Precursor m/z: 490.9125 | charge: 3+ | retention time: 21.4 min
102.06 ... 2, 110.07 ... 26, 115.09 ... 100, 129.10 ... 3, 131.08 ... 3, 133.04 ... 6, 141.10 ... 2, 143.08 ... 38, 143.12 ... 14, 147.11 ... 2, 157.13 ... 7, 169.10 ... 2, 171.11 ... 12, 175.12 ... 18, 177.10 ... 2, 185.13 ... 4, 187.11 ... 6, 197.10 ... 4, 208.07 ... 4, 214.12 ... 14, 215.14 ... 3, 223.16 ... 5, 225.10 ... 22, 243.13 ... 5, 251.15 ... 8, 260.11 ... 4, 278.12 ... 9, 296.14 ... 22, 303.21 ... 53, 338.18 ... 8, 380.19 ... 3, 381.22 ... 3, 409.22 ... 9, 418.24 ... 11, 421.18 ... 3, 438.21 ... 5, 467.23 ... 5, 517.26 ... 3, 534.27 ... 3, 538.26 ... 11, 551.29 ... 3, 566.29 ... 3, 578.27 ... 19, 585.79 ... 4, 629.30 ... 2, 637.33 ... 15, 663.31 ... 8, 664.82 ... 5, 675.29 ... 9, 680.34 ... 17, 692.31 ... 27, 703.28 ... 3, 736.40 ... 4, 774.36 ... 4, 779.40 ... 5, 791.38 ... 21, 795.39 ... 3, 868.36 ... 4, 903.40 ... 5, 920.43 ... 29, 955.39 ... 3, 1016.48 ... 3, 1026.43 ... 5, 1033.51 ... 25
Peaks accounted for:
102.06,imm(E)
110.07,imm(H)
115.09,a1
133.04,imm(C(cam))
143.08,b1
175.12,y1
197.10,int. SH-CO
214.12,b2
215.14,int. LE-CO
223.16,int. HL-CO
225.10,int. SH
243.13,int. LE
251.15,int. HL
278.12,int. ASH-H2O
296.14,int. ASH
303.21,y2
338.18,int. SHL
380.19,int. HLE
409.22,int. ASHL
418.24,y3
438.21,b4
467.23,int. SHLE
517.26,y8^2+
551.29,b5
578.27,y4
585.79,y9^2+
629.30,y10^2+
664.82,y11^2+
675.29,y5-NH3
680.34,b6
692.31,y5
774.36,y6-NH3
779.40,b7
791.38,y6
903.40,y7-NH3
920.43,y7
1016.48,y8-NH3
1033.51,y8
Interpretation: [+43.0058]-VASHLEVNC[+57.0215]DKR
Match confidence: 99%
Other possibilities: none close
Monoisotopic mass: 1469.7045 Da | Precursor error: +7.6 ppm | Backbone bonds with an ion: 11 of 11 | Protein match: Platelet glycoprotein Ib alpha chain (GP1BA, P07359) | Location: 25-36 | Protein's organism: Homo sapiens | Precursor neutral mass: 1469.716 Da

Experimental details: The sample was taken from Homo sapiens. The sample: clinical group: histologically normal; time: adult; material: platelets; extract: basic reversed-phase peptide fractionation; method: basic reversed-phase fractionation, LTQ Orbitrap Velos; fraction: 18. The proteins had been digested by trypsin. These are HCD spectra.